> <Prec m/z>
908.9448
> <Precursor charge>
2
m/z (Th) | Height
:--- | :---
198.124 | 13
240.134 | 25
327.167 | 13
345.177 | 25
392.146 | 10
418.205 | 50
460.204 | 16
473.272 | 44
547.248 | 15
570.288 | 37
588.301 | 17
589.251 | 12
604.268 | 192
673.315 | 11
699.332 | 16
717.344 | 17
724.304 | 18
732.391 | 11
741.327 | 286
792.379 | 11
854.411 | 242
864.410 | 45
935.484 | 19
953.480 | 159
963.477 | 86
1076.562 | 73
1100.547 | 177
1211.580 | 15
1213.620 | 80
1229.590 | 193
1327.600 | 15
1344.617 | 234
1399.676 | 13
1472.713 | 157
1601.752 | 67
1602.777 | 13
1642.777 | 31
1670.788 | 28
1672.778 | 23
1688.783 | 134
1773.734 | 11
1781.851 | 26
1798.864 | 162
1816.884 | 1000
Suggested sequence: KSEKDEFVLHGENER
Probability: 99%
Modified residues: none; Chemical formula: C77H121N23O28; Precursor mass error: -0.1 ppm; Backbone bonds with an ion: 13 of 14; Species: Saccharomyces cerevisiae; Precursor neutral mass: 1815.875 Da
Assignments: 418.205 = y3, 547.248 = y4, 604.268 = y5, 741.327 = y6, 854.411 = y7, 953.480 = y8, 1100.547 = y9, 1229.590 = y10, 1344.617 = y11, 1472.713 = y12, 1601.752 = y13, 1688.783 = y14, 345.177 = b3, 473.272 = b4, 588.301 = b5, 717.344 = b6, 864.410 = b7, 963.477 = b8, 1076.562 = b9, 1213.620 = b10, 1399.676 = b12, 1642.777 = b14, 724.304 = y6-NH3, 1211.580 = y10-H2O, 1327.600 = y11-NH3, 792.379 = y13-H2O++, 1670.788 = y14-H2O, 198.124 = b2-H2O, 327.167 = b3-H2O, 570.288 = b5-H2O, 699.332 = b6-H2O, 935.484 = a8, 1816.884 = precursor, 392.146 = int. DEF, 460.204 = int. SEKD

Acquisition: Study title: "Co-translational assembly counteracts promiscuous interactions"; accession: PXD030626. Sample species: Saccharomyces cerevisiae. The sample: material: affinity pull-down eluate. Peptides were produced with trypsin as the protease. Instrument: Orbitrap Fusion Lumos. Multiply charged fragments may be listed at their singly charged m/z, since the data were charge-deconvoluted.